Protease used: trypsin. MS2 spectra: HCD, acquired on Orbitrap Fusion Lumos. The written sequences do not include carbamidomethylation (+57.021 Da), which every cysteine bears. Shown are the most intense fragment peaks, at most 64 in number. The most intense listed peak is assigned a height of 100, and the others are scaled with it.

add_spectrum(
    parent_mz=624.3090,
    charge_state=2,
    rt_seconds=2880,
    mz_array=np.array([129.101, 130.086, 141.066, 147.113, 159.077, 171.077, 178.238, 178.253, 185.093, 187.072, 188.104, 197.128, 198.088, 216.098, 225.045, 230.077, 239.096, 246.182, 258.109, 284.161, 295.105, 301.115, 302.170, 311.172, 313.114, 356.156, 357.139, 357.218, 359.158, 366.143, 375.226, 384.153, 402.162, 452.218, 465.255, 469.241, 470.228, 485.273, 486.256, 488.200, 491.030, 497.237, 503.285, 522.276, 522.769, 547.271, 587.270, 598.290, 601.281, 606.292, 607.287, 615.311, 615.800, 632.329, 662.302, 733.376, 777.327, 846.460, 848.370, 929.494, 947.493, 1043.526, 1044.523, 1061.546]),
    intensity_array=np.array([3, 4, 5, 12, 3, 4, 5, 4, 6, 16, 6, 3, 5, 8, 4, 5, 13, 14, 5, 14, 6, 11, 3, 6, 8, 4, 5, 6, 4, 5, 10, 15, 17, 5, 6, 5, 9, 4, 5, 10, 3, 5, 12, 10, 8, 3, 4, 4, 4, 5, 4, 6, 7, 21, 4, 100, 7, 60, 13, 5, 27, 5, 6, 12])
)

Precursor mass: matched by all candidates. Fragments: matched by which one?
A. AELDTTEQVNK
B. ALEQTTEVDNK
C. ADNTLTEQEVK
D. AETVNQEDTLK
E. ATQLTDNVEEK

Answer: C
Per candidate, the matched b and y ions number 1 for A, 1 for B, 11 for C, 2 for D and 1 for E.

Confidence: 0.99
Peak labels: 147.113 [y_1] | 246.182 [y_2] | 375.226 [y_3] | 503.285 [y_4] | 632.329 [y_5] | 733.376 [y_6] | 846.460 [y_7] | 1061.546 [y_9] | 187.072 [b_2] | 301.115 [b_3] | 402.162 [b_4] | 129.101 [y_1-18] | 130.086 [y_1-17] | 357.218 [y_3-18] | 485.273 [y_4-18] | 486.256 [y_4-17] | 929.494 [y_8-18] | 465.255 [y_8-18^2] | 1044.523 [y_9-17] | 522.276 [y_9-18^2] | 522.769 [y_9-17^2] | 384.153 [b_4-18] | 497.237 [b_5-18] | 598.290 [b_6-18] | 159.077 [a_2] | 615.311 [precursor-18^2] | 615.800 [precursor-17^2] | 188.104 [NT-28 internal] | 198.088 [NT-18 internal] | 216.098 [NT internal] | 230.077 [DN internal] | 258.109 [EQ internal] | 359.158 [TEQ internal] | 488.200 [TEQE internal]